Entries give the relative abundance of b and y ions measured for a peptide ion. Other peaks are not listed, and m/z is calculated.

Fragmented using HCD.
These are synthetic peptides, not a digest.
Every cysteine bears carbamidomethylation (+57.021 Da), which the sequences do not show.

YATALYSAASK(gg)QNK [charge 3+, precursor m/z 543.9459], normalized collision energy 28
131.0815  3 (y2²⁺)
147.1128  13 (y1)
235.1077  82 (b2)
261.1557  16 (y2)
316.1797  4 (y4²⁺)
336.1554  17 (b3)
359.6957  15 (y5²⁺)
395.2143  21 (y6²⁺)
407.1925  8 (b4)
430.7329  9 (y7²⁺)
474.2489  17 (y8²⁺)
520.2766  20 (b5)
555.7805  36 (y9²⁺)
612.3226  38 (y10²⁺)
621.3117  1 (b11²⁺)
631.3522  100 (y4)
647.8411  19 (y11²⁺)
683.3399  9 (b6)
685.3409  1 (b12²⁺)
698.3650  61 (y12²⁺)
718.3842  83 (y5)
733.8835  25 (y13²⁺)
742.3624  1 (b13²⁺)
770.3719  4 (b7)
789.4213  74 (y6)
841.4091  3 (b8)
860.4584  44 (y7)
912.4462  4 (b9)
947.4905  82 (y8)
1110.5538  40 (y9)
1223.6378  6 (y10)

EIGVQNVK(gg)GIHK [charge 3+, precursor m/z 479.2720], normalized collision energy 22
147.1128  2 (y1)
227.6423  1 (y4²⁺)
243.1339  4 (b2)
284.1717  3 (y2)
348.7112  6 (y5²⁺)
398.2454  3 (y6²⁺)
399.2238  2 (b4)
454.2773  8 (y4)
455.2669  15 (y7²⁺)
519.2961  56 (y8²⁺)
568.8304  8 (y9²⁺)
597.3411  100 (y10²⁺)
653.8831  2 (y11²⁺)
696.4152  3 (y5)
909.5265  3 (y7)

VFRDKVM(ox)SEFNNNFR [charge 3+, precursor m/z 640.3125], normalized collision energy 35
175.1190  26 (y1)
247.1441  5 (b2)
322.1874  13 (y2)
323.6872  4 (b5²⁺)
373.2214  20 (b6²⁺)
403.2452  9 (b3)
436.2303  18 (y3)
446.7391  6 (b7²⁺)
490.2551  3 (b8²⁺)
518.2722  18 (b4)
550.2732  39 (y4)
554.7764  8 (b9²⁺)
646.3671  52 (b5)
664.3162  82 (y5)
685.3321  2 (b11²⁺)
745.4355  22 (b6)
799.3750  3 (b13²⁺)
811.3846  100 (y6)
892.4709  4 (b7)
910.4308  6 (y14²⁺)
940.4272  29 (y7)
1027.4592  53 (y8)
1108.5455  3 (b9)
1174.4946  3 (y9)

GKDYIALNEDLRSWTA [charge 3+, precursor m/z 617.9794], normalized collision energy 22
191.1026  77 (y2)
377.1819  5 (y3)
381.2133  17 (b7²⁺)
438.2347  13 (b8²⁺)
489.2380  8 (y8²⁺)
502.7560  16 (b9²⁺)
546.2595  19 (y9²⁺)
560.2695  13 (b10²⁺)
602.8015  13 (y10²⁺)
620.3151  25 (y5)
648.3351  65 (b6)
694.8621  21 (y12²⁺)
733.3992  24 (y6)
738.3781  30 (b13²⁺)
761.4192  44 (b7)
831.4177  100 (b14²⁺)
848.4261  49 (y7)
875.4622  15 (b8)
881.9416  69 (b15²⁺)
977.4687  24 (y8)
1091.5116  32 (y9)

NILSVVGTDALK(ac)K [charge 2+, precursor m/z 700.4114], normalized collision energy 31
147.1128  6 (y1)
228.1343  98 (b2)
317.2183  33 (y2)
341.2183  44 (b3)
428.2504  15 (b4)
430.3024  13 (y3)
501.3395  21 (y4)
527.3188  4 (b5)
616.3665  10 (y5)
626.3872  3 (b6)
717.4141  17 (y6)
774.4356  100 (y7)
873.5040  100 (y8)
972.5724  34 (y9)
1059.6045  95 (y10)
1172.6885  74 (y11)

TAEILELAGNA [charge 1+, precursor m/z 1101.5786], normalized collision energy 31
173.0921  21 (b2)
302.1347  72 (b3)
415.2187  100 (b4)
528.3028  53 (b5)
657.3454  89 (b6)
770.4294  19 (b7)

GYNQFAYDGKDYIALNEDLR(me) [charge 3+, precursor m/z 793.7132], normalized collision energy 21
189.1346  3 (y1)
221.0921  5 (b2)
302.2187  7 (y2)
330.6692  2 (y5²⁺)
335.1350  7 (b3)
387.2112  8 (y6²⁺)
417.2456  8 (y3)
422.7298  16 (y7²⁺)
463.1936  13 (b4)
479.2718  10 (y8²⁺)
546.2882  19 (y4)
560.8035  2 (y9²⁺)
610.2620  16 (b5)
630.2700  4 (b11²⁺)
660.3311  84 (y5)
681.2991  12 (b6)
710.8752  13 (y12²⁺)
711.8017  26 (b12²⁺)
768.3437  56 (b13²⁺)
773.4152  58 (y6)
803.8622  65 (b14²⁺)
844.4523  100 (y7)
849.9203  37 (y14²⁺)
860.4043  37 (b15²⁺)
885.4388  76 (y15²⁺)
917.4258  14 (b16²⁺)
957.5364  13 (y8)
958.9731  63 (y16²⁺)
981.9471  2 (b17²⁺)
1023.0024  21 (y17²⁺)
1080.0238  18 (y18²⁺)
1096.0026  3 (b19²⁺)
1120.5997  2 (y9)
1259.5327  5 (b11)
1422.5961  14 (b12)
1535.6802  6 (b13)
1606.7173  5 (b14)

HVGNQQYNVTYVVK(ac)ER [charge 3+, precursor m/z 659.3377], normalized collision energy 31
175.1190  12 (y1)
268.6324  14 (b5²⁺)
294.1561  2 (b3)
304.1616  7 (y2)
332.6617  14 (b6²⁺)
336.7056  1 (y5²⁺)
408.1990  10 (b4)
414.1934  11 (b7²⁺)
418.2372  1 (y6²⁺)
471.2148  12 (b8²⁺)
474.2671  28 (y3)
520.7490  25 (b9²⁺)
536.2576  21 (b5)
571.2729  12 (b10²⁺)
573.3355  68 (y4)
664.3162  59 (b6)
672.4039  72 (y5)
827.3795  26 (b7)
835.4672  90 (y6)
936.5149  100 (y7)
941.4224  46 (b8)
1035.5834  19 (y8)
1040.4908  18 (b9)
1141.5385  8 (b10)
1149.6262  19 (y9)
1304.6018  4 (b11)
1312.6896  5 (y10)

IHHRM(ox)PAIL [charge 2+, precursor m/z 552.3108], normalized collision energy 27
132.1019  5 (y1)
245.1860  6 (y2)
251.1503  68 (b2)
346.1765  6 (b5²⁺)
388.2092  9 (b3)
413.2758  6 (y4)
427.2393  17 (y7²⁺)
430.2214  100 (b7²⁺)
486.7635  79 (b8²⁺)
495.7687  56 (y8²⁺)
544.3103  7 (b4)
691.3457  7 (b5)
716.4124  14 (y6)
853.4713  76 (y7)
859.4355  9 (b7)
990.5302  3 (y8)

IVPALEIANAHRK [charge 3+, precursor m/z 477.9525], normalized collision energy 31
213.1598  23 (b2)
303.2139  5 (y2)
313.1801  3 (y5²⁺)
348.6986  3 (y6²⁺)
405.2407  7 (y7²⁺)
440.2728  9 (y3)
469.7620  11 (y8²⁺)
511.3099  8 (y4)
526.3040  41 (y9²⁺)
561.8226  37 (y10²⁺)
610.3489  100 (y11²⁺)
625.3528  16 (y5)
659.8831  2 (y12²⁺)
696.3900  26 (y6)
809.4741  17 (y7)
938.5167  15 (y8)
1051.6007  9 (y9)
1122.6378  4 (y10)

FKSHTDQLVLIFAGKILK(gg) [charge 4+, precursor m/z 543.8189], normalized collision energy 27
261.1557  16 (y1)
276.1707  2 (b2)
352.8539  1 (b9³⁺)
358.6718  5 (b6²⁺)
372.2423  4 (y6²⁺)
374.2398  7 (y2)
390.5486  1 (b10³⁺)
422.7010  4 (b7²⁺)
428.2433  1 (b11³⁺)
445.7766  13 (y7²⁺)
477.2661  2 (b12³⁺)
479.2431  22 (b8²⁺)
487.3239  3 (y3)
500.2616  2 (b4)
500.9452  1 (b13³⁺)
502.3186  3 (y8²⁺)
528.7773  59 (b9²⁺)
558.8606  2 (y9²⁺)
585.3193  100 (b10²⁺)
600.3453  2 (b16³⁺)
608.3948  1 (y10²⁺)
615.4188  14 (y4)
638.0400  2 (b17³⁺)
641.8613  54 (b11²⁺)
672.4403  29 (y5)
715.3956  12 (b12²⁺)
743.4774  31 (y6)
750.9141  3 (b13²⁺)
779.4248  1 (b14²⁺)
843.4723  5 (b15²⁺)
844.3948  2 (b7)
890.5458  25 (y7)
900.0143  8 (b16²⁺)
956.5564  1 (b17²⁺)
957.4789  5 (b8)
1003.6299  3 (y8)
1056.5472  7 (b9)
1169.6313  8 (b10)

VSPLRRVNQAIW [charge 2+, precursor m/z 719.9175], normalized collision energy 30
205.0972  14 (y1)
561.3306  29 (b10²⁺)
617.8726  57 (b11²⁺)
626.8673  100 (y10²⁺)

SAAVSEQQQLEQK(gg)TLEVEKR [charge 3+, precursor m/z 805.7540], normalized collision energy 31
159.0764  37 (b2)
175.1190  9 (y1)
230.1135  68 (b3)
303.2139  12 (y2)
329.1819  10 (b4)
416.2140  2 (b5)
432.2565  9 (y3)
531.3250  8 (y4)
558.8222  5 (y8²⁺)
622.8515  3 (y9²⁺)
660.3675  13 (y5)
673.3151  2 (b7)
687.3728  6 (y10²⁺)
743.9149  7 (y11²⁺)
773.4516  8 (y6)
807.9441  7 (y12²⁺)
871.9734  11 (y13²⁺)
874.4993  16 (y7)
936.0027  17 (y14²⁺)
992.5027  4 (b17²⁺)
1000.5240  18 (y15²⁺)
1044.0400  100 (y16²⁺)
1093.5742  21 (y17²⁺)
1116.6372  8 (y8)
1121.0715  3 (b19²⁺)
1129.0928  16 (y18²⁺)
1244.6957  8 (y9)
1373.7383  7 (y10)
1486.8224  5 (y11)